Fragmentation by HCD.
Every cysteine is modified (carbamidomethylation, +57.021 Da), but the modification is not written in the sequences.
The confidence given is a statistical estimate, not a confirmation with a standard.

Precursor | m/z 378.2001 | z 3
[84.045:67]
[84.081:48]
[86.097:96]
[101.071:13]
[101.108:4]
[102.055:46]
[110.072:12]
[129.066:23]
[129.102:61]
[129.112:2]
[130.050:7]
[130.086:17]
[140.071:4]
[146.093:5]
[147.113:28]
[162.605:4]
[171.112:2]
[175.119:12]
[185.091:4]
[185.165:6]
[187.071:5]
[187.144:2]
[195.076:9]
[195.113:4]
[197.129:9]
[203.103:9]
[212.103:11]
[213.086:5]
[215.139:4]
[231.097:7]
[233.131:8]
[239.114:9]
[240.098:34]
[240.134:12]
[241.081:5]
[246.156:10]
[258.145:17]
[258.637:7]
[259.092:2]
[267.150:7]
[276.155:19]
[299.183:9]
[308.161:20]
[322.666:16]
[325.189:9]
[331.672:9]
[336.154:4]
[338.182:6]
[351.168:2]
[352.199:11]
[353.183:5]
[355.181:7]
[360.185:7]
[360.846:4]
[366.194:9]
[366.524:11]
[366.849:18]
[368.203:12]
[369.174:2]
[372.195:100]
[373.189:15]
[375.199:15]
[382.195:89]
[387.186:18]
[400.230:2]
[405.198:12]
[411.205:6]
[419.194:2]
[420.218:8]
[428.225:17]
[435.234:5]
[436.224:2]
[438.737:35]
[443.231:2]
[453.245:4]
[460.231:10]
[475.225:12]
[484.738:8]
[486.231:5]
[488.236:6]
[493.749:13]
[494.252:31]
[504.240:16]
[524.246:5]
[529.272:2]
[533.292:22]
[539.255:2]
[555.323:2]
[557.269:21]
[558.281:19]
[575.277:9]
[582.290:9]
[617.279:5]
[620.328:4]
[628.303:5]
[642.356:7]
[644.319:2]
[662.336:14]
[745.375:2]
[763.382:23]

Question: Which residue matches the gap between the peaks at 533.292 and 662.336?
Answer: Spacing 129.044 -> glutamate (E), residue mass 129.043.

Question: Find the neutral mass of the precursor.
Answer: First m/z − 1.00728, then × 3: 1131.578 Da.

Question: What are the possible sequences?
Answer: QQITEKEEK
How sure: 99%

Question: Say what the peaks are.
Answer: 84.045 [imm(E-H2O)]; 84.081 [imm(K-NH3)]; 86.097 [imm(L/I)]; 101.071 [a1]; 101.108 [imm(K)]; 102.055 [imm(E)]; 129.102 [y1-H2O]; 130.086 [y1-NH3]; 147.113 [y1]; 187.144 [internal IT-CO]; 197.129 [internal IT-H2O]; 203.103 [y3++]; 213.086 [internal TE-H2O]; 215.139 [internal IT]; 231.097 [internal TE]; 239.114 [b2-H2O]; 240.098 [b2-NH3]; 241.081 [internal EE-H2O]; 258.145 [y2-H2O]; 258.637 [y4-NH3++]; 259.092 [internal EE]; 267.150 [y4++]; 276.155 [y2]; 322.666 [y5-H2O++]; 331.672 [y5++]; 352.199 [b3-H2O]; 353.183 [b3-NH3]; 372.195 [p-H2O+++]; 373.189 [y6-H2O++]; 382.195 [y6++]; 387.186 [y3-H2O]; 405.198 [y3]; 420.218 [b7-H2O++]; 438.737 [y7++]; 453.245 [b4-H2O]; 484.738 [b8-H2O++]; 488.236 [internal TEKE]; 494.252 [y8-NH3++]; 533.292 [y4]; 582.290 [b5-H2O]; 644.319 [y5-H2O]; 662.336 [y5]; 745.375 [y6-H2O]; 763.382 [y6]

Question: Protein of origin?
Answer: Nucleoprotein TPR (TPR, P12270), residues 1544 to 1552.

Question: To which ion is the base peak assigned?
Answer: The ion p-H2O+++ accounts for m/z 372.195: the whole peptide after loss of water.